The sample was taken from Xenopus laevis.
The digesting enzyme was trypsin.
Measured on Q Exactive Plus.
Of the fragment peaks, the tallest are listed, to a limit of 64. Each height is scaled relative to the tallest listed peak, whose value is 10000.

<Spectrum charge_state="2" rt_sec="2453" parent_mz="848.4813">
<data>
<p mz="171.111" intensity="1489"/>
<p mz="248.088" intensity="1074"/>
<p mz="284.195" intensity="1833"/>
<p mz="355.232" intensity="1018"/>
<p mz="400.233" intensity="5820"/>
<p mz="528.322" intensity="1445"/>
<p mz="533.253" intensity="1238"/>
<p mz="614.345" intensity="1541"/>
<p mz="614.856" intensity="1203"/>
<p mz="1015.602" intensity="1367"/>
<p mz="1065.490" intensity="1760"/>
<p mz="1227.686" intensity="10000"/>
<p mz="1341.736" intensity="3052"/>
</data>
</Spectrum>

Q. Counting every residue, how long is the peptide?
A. 15 residues in total.

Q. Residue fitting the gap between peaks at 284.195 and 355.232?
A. gap=71.037; residue=alanine (A); residue mass=71.037

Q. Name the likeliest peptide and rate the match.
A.
1. VALANPDQFVLKPQR [very strong]

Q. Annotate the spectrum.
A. 171.111 (b_2), 284.195 (b_3), 355.232 (b_4), 400.233 (y_3), 528.322 (y_4), 614.345 (y_10++), 1015.602 (y_8), 1227.686 (y_10), 1341.736 (y_11)

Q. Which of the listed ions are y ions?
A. y3, y4, y8, y10 and y11.

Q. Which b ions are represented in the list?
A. b2, b3 and b4.

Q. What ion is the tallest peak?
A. For m/z 1227.686, the assignment is y_10: the last 10 residues (PDQFVLKPQR), charge 1+.